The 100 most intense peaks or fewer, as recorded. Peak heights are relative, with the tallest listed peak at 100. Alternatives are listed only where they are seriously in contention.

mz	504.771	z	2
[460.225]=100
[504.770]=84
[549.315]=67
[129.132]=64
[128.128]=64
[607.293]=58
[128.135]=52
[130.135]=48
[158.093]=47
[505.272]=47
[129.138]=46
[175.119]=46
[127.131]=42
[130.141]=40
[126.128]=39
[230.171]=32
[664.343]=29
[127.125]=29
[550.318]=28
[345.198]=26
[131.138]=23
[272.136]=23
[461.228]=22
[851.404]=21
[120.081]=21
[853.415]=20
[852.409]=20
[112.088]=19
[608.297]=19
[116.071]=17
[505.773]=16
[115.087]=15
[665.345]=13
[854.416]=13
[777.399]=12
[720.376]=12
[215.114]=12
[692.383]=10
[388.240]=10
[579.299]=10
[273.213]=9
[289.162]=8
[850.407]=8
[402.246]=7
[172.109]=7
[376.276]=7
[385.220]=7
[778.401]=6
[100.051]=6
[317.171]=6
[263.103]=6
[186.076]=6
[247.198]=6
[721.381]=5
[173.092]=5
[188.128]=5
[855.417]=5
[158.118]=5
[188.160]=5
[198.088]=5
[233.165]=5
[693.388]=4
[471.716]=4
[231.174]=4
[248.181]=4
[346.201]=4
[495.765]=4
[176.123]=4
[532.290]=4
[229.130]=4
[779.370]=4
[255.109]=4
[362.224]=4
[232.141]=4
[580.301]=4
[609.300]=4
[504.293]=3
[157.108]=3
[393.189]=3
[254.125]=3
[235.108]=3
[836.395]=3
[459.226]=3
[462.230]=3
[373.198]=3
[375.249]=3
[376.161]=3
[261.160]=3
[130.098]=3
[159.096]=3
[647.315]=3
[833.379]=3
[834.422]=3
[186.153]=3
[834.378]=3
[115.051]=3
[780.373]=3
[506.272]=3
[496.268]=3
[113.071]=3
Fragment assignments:
y(1)	175.119
y(2)	232.141
y(3)	289.162
y(4)	402.246
y(5)	549.315
y(6)	664.343
b(1)	345.198
b(2)	460.225
b(3)	607.293
b(4)	720.376
b(5)	777.399
b(6)	834.422
y(1)-H2O	157.108
y(1)-NH3	158.093
y(2)-NH3	215.114
y(3)-NH3	272.136
y(4)-NH3	385.220
y(5)-NH3	532.290
y(6)-NH3	647.315
a(3)	579.299
a(4)	692.383
precursor-H2O^2+	495.765
precursor^2+	504.770
int(GG)	115.051
int(FL-CO)	233.165
int(DF-CO)	235.108
int(FL)	261.160
int(DF)	263.103
R-NH3 immonium	112.088
F immonium	120.081
whole tag	230.171
reporter	126.128
reporter	127.125
reporter	127.131
reporter	128.128
reporter	128.135
reporter	129.132
reporter	129.138
reporter	130.135
reporter	130.141
reporter	131.138
y(1)-NH3 isotope	159.096
y(1) isotope	176.123
whole tag isotope	231.174
b(1) isotope	346.201
b(2) isotope	461.228
b(2) 2nd isotope	462.230
precursor-H2O^2+ isotope	496.268
precursor^2+ isotope	505.272
precursor^2+ 2nd isotope	505.773
precursor^2+ 3rd isotope	506.272
y(5) isotope	550.318
a(3) isotope	580.301
b(3) isotope	608.297
b(3) 2nd isotope	609.300
y(6) isotope	665.345
a(4) isotope	693.388
b(4) isotope	721.381
b(5) isotope	778.401
Best hit: (tmt)-DDFLGGR (confident)
Modifications: a TMT 6/10/11-plex tag on the N-terminus
Calculated mass: 1007.5239 Da
Matched intensity: 83%
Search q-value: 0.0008
Order not shown by the fragments: none

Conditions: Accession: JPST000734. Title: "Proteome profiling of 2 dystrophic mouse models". This one is from Mus musculus. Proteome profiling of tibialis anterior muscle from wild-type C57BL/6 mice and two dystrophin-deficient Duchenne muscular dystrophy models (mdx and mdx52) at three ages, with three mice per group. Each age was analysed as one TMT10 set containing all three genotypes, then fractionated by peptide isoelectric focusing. Experimental condition: strain: C57BL/6 background; material: tibialis anterior muscle; health: mixed: healthy and Duchenne muscular dystrophy models; multiplexed genotypes: wild type, mdx, mdx52 (3 mice each); fraction: IEF fraction 18. Protease used: trypsin. Fragment spectra were generated by HCD and measured on Q Exactive.